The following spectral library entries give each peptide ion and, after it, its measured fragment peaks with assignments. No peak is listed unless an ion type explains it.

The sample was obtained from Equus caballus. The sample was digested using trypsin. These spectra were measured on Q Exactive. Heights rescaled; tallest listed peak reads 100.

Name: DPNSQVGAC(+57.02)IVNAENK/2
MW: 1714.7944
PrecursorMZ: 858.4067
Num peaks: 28
101.0717 34 Imm-Q
129.1027 73 y1-H2O
147.1131 28 y1
185.0925 67 a2
202.0829 23 int NS
212.1035 61 int PN
213.0876 53 b2
216.0985 23 int SQ
261.1566 76 y2
289.0973 46 int GAC(+57.02)
299.1363 37 a3
309.1199 27 b3-H2O
327.1309 42 b3
330.1414 26 int NSQ
396.1518 50 b4-H2O
402.1797 21 int GAC(+57.02)I
414.1635 60 b4
427.1927 26 int PNSQ
461.2360 41 y4
524.2114 36 b5-H2O
525.1976 32 b5-NH3
542.2208 65 b5
575.2789 90 y5
674.3491 44 y6
787.4312 26 y7
947.4590 27 y8
1075.5204 100 y10
1174.5863 52 y11
Assignment confidence: 99%

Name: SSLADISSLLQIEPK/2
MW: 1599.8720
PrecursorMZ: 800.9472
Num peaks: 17
129.1027 100 y1-H2O
130.0867 14 y1-NH3
147.1132 15 y1
175.0719 14 b2
201.1240 29 int SL
242.1504 18 int LQ
244.1663 40 y2
270.1458 55 b3-H2O
288.1556 24 b3
300.1561 26 int LAD
355.1987 31 y3-H2O
456.2102 13 b5-H2O
474.2206 16 b5
486.2961 9 y4
1014.5876 28 y9
1242.6882 12 y11
1313.7275 13 y12
Assignment confidence: 99%

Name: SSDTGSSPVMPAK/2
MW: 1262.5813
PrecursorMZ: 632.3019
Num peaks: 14
129.1025 37 y1-H2O
130.0865 19 y1-NH3
147.0766 15 a2
147.1132 40 y1
157.0612 21 b2-H2O
175.0718 18 b2
217.0826 19 int DT
218.1503 22 y2
272.0886 24 b3-H2O
315.2036 100 y3
446.2428 22 y4
642.3677 26 y6
729.3966 18 y7
873.4492 20 y9
Assignment confidence: 99%

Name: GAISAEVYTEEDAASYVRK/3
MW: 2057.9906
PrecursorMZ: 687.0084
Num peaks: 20
101.0716 37 a2
102.0555 31 Imm-E
129.0663 22 b2
129.1028 38 y1-H2O
130.0868 22 y1-NH3
136.0761 100 Imm-Y
147.1133 27 y1
242.1501 17 b3
288.1197 88 int SAE
300.1564 22 int AEV
387.1888 29 int SAEV
565.3459 15 y4
652.3785 24 y5
716.3416 20 y12++
723.4157 41 y6
794.4548 51 y7
1038.5240 48 y9
1167.5671 41 y10
1268.6176 66 y11
1431.6796 54 y12
Assignment confidence: 99%

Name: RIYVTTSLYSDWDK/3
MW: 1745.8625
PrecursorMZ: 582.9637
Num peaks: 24
127.0871 8 b2-NH3++
129.1026 23 y1-H2O
130.0866 18 y1-NH3
136.0760 100 Imm-Y
147.1131 22 y1
159.0920 28 Imm-W
173.1290 17 int VT-CO
201.1239 13 int VT
262.1401 21 y2
302.1145 11 int DW
366.1306 10 int YSD
433.2565 28 b3
448.2201 22 y3
504.3310 16 a4
532.3250 29 b4
563.2503 10 y4
615.3625 14 b5-H2O
633.3783 9 b5
650.2800 29 y5
716.4095 10 b6-H2O
793.4585 9 a7
803.4408 21 b7-H2O
813.3423 29 y6
821.4517 17 b7
Assignment confidence: 99%